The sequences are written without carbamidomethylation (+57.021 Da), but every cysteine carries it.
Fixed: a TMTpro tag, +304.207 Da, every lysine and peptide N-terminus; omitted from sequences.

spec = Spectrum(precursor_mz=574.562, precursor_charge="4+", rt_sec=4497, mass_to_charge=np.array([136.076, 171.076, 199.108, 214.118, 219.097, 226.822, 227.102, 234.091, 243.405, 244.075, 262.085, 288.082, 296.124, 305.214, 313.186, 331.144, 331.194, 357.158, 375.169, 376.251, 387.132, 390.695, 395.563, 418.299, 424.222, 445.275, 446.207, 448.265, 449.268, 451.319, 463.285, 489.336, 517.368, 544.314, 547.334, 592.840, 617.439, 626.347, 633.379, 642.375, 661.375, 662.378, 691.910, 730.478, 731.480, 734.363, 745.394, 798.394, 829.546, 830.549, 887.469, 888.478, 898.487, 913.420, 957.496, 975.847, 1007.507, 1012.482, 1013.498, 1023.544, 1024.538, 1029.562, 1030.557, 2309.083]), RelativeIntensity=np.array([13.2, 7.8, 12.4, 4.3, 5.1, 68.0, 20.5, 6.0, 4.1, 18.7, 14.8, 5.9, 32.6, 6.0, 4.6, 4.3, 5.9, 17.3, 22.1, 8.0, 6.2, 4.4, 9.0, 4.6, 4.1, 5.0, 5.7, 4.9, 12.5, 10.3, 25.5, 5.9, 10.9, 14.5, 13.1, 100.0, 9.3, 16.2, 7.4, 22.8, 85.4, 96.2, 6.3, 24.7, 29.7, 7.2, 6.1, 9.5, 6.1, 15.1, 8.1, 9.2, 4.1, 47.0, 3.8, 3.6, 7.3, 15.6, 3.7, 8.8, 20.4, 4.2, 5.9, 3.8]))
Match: ASYGDDVVPAFRFDK [very high]
Molecular formula: C93[13C]14H161N21[15N]4O30
Intensity explained: 32%
Bond coverage: 9 of 14
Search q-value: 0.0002
Species: Bdellovibrio bacteriovorus
Labelled peaks: 451.319: y1, 544.314: y6^2+, 592.840: y7^2+, 395.563: y7^3+, 642.375: y8^2+, 691.910: y9^2+, 376.251: b1, 463.285: b2, 626.347: b3, 798.394: b5, 913.420: b6, 1012.482: b7, 445.275: b2-H2O, 288.082: int. GDD, 734.363: int. PAFRFD, 136.076: imm Y, 305.214: intact tag

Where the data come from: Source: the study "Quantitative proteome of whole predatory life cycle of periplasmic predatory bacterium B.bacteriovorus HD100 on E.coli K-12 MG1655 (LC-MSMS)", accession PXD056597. The material is from Bdellovibrio bacteriovorus HD100. Sample details: strain: HD100 and K-12 MG1655; material: cell pellet; genotype: wild type; medium: Ca/HEPES buffer. The proteins had been digested by trypsin. The data come from Orbitrap Fusion Lumos.